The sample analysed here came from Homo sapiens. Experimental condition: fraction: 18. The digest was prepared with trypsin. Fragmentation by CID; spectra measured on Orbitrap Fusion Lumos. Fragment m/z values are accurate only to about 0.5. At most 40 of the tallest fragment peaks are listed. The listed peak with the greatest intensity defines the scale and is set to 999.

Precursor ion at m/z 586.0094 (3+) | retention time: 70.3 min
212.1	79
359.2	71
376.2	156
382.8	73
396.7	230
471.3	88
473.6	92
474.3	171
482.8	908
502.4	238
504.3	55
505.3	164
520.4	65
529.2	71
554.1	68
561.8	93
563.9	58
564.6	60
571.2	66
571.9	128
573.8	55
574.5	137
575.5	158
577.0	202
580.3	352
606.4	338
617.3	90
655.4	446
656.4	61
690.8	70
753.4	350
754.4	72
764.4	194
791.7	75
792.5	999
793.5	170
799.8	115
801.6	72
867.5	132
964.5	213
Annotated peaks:
- 376.2: y1
- 505.3: y2
- 606.4: y3
- 753.4: y4
- 867.5: y5
- 964.5: y6
- 482.8: y6++
- 471.3: b2
- 655.4: b4
- 792.5: b5
- 396.7: b5++
- 502.4: b7++
- 359.2: y1-NH3
- 617.3: b9-H2O++
- 580.3: parent-H2O+++
- 656.4: b4 13C
- 754.4: y4 13C
- 793.5: b5 13C
Best hit: [+229.1629]-QLLAHPNFTEK[+229.1629] - 99%
Formula: C75[13C]8H132N18[15N]2O21
Theoretical neutral mass: 1755.0085 Da
Share of listed intensity explained: 70%
Protein: Transformation/transcription domain-associated protein (TRRAP, Q9Y4A5)
Taxon: Homo sapiens
Measured neutral mass: 1755.006 Da
Residues the ladder does not order: Q1-L2, L3-A4